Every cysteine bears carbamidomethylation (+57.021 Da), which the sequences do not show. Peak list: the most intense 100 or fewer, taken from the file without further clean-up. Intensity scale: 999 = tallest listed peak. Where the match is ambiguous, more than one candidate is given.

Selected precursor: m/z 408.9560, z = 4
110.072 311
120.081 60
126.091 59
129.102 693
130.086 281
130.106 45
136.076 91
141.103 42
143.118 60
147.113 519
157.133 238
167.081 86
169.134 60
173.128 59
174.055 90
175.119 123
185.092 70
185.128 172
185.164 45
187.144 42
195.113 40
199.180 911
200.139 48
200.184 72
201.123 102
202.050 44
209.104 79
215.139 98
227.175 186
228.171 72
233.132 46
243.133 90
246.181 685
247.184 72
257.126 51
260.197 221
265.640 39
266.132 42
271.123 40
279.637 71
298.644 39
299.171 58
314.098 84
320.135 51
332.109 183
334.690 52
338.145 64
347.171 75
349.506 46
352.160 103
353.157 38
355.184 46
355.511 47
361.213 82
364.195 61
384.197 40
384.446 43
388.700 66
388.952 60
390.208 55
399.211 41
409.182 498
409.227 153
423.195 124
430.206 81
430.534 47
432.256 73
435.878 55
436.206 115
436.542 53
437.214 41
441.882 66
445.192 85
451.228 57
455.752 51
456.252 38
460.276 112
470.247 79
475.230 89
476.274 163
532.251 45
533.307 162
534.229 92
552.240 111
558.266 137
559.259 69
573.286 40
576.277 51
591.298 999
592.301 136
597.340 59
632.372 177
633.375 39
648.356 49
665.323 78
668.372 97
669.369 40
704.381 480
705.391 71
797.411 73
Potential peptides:
1. KW(+31.99)QTM(+15.99)IEAHVDVK: moderate
Measured neutral mass: 1631.795 Da
Explained peaks: imm(H) = 110.072 | y1-H2O = 129.102 | y1-NH3 = 130.086 | y1-H2O 13C = 130.106 | y1 = 147.113 | y2-H2O = 228.171 | y2 = 246.181 | y2 13C = 247.184 | b4-H2O++ = 279.637 | y5++ = 299.171 | internal EAH-H2O = 320.135 | y6++ = 334.690 | internal EAH = 338.145 | b2 = 347.171 | internal HVD = 352.160 | b5-H2O++ = 353.157 | y7-H2O++ = 390.208 | y7++ = 399.211 | internal EAHV = 437.214 | internal IEAH = 451.228 | y8++ = 455.752 | y8++ 13C = 456.252 | y4 = 460.276 | b3 = 475.230 | b4-H2O = 558.266 | b4 = 576.277 | y5 = 597.340 | y6 = 668.372 | y7 = 797.411

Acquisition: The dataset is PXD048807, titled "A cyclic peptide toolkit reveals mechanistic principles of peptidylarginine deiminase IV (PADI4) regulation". Organism(s): Mus musculus. The sample: strain: E14 mouse embryonic stem cells; material: cell lysate; genotype: stable expression of human PADI4; extract: cyclic peptide pull-down. Peptides were produced with trypsin as the protease. Mass spectrometer: Q Exactive. Fragmentation method: HCD.